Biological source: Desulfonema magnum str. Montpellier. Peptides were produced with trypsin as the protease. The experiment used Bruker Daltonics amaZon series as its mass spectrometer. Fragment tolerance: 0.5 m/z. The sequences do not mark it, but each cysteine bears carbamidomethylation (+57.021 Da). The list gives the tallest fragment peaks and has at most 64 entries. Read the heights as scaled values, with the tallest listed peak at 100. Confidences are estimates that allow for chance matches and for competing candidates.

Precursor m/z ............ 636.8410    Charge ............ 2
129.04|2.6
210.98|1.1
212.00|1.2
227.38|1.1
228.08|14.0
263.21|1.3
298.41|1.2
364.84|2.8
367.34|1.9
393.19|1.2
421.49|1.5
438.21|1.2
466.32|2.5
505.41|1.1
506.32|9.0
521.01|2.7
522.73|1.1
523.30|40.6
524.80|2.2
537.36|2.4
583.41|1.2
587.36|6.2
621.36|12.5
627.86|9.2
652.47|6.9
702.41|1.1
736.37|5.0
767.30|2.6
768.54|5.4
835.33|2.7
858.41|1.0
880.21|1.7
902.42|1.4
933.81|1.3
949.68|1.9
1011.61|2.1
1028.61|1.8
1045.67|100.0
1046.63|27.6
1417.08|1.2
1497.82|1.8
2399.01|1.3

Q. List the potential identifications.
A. {"VKPLVDDLMSR": "very high"}

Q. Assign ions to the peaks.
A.
b2 228.08
y3 393.19
y4 506.32
y9 2+ 523.30
b5 537.36
y10 2+ 587.36
y5 621.36
parent-H2O 2+ 627.86
b6 652.47
y6 736.37
b7 767.30
y7 835.33
b9 1011.61
y9 1045.67
y9 13C 1046.63

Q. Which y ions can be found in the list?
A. y3, y4, y5, y6, y7, y9 and y10.

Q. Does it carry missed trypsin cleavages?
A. Count: 0.

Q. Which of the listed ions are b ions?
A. b2, b5, b6, b7 and b9.